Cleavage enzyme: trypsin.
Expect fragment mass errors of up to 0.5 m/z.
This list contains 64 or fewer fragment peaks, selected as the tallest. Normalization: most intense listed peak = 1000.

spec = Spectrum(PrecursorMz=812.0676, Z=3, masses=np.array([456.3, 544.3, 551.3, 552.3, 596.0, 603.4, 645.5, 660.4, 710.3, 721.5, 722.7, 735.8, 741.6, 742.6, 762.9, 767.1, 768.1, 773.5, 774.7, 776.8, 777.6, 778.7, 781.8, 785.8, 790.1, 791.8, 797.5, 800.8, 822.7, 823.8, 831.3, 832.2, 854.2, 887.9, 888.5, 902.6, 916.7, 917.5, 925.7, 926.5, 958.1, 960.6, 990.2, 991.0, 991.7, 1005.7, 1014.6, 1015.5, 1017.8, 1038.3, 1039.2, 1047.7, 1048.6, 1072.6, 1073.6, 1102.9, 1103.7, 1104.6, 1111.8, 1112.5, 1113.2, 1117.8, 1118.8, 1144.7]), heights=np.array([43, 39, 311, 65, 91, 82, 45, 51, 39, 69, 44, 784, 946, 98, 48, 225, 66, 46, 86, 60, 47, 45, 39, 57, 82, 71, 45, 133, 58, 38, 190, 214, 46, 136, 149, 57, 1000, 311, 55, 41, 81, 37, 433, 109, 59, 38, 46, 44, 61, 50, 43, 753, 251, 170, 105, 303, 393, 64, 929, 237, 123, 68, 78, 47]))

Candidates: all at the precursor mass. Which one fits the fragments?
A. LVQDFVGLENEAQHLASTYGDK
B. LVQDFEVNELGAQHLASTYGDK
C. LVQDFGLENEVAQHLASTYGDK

Select C (LVQDFGLENEVAQHLASTYGDK). A count of matched b and y ions gives 14 for A, 13 for B and 20 for C.

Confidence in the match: 0.99
Ions assigned: 991.7 -> y9, 596.0 -> y11++, 645.5 -> y12++, 767.1 -> y14++, 831.3 -> y15++, 887.9 -> y16++, 916.7 -> y17++, 990.2 -> y18++, 1047.7 -> y19++, 1111.8 -> y20++, 774.7 -> y21+++, 456.3 -> b4, 603.4 -> b5, 660.4 -> b6, 773.5 -> b7, 902.6 -> b8, 1144.7 -> b21++, 741.6 -> y20+++ or y7